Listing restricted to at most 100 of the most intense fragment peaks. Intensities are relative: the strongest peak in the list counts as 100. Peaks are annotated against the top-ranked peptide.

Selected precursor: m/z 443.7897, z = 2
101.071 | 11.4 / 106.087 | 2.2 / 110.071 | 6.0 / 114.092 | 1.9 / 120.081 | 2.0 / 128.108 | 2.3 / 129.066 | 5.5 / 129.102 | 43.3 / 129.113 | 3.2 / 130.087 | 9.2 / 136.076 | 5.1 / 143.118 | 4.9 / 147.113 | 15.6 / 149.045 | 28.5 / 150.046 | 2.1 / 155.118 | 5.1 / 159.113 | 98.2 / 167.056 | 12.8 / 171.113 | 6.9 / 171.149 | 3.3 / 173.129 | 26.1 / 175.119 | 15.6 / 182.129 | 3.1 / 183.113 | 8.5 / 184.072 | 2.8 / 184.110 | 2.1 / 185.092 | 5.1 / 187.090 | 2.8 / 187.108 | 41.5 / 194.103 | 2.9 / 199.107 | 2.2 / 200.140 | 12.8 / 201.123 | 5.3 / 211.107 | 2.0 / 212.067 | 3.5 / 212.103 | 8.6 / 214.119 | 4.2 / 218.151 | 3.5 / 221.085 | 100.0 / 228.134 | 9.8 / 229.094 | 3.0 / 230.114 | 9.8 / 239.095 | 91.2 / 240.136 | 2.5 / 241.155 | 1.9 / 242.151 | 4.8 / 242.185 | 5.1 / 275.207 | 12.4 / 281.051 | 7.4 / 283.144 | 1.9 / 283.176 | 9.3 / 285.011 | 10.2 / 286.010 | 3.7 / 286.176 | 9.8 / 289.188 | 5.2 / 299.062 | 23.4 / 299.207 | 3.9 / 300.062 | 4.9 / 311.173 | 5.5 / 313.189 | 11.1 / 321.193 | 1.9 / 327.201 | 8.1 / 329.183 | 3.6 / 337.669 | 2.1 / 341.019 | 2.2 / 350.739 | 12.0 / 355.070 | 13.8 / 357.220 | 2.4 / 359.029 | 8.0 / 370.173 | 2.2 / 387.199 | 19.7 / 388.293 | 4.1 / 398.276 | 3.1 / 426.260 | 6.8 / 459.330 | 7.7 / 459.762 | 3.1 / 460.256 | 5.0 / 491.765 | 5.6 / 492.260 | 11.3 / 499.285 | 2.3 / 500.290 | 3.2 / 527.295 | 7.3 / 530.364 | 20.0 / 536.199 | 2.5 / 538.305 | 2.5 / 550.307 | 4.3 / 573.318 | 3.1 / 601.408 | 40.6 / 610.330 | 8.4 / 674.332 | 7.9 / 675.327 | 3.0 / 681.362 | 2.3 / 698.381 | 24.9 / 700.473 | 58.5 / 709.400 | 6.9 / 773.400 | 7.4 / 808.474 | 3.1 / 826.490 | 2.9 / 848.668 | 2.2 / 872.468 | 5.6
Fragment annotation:
y1-H2O: 129.102
y1-NH3: 130.087
y1: 147.113
a2: 159.113
b2: 187.108
int. AAA: 214.119
int. VAA: 242.151
y2: 275.207
b3: 286.176
int. VAAA: 313.189
int. AAAI: 327.201
y7^2: 350.739
y3: 388.293
y4: 459.330
b6: 499.285
y5: 530.364
y6: 601.408
y7: 700.473
Likeliest peptide: SVVAAAIKK
P(correct): 0.99
Chemical formula: C40H75N11O11
Explained intensity: 37%
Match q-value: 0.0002
Measured neutral mass: 885.565 Da

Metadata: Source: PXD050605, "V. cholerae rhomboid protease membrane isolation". The sample was obtained from Vibrio cholerae O1 biovar El Tor str. N16961. Recorded for this sample: strain: N16961; material: membrane fraction; fraction: gel band 10. The proteins were cleaved with trypsin. Which instrument? Orbitrap Fusion Lumos.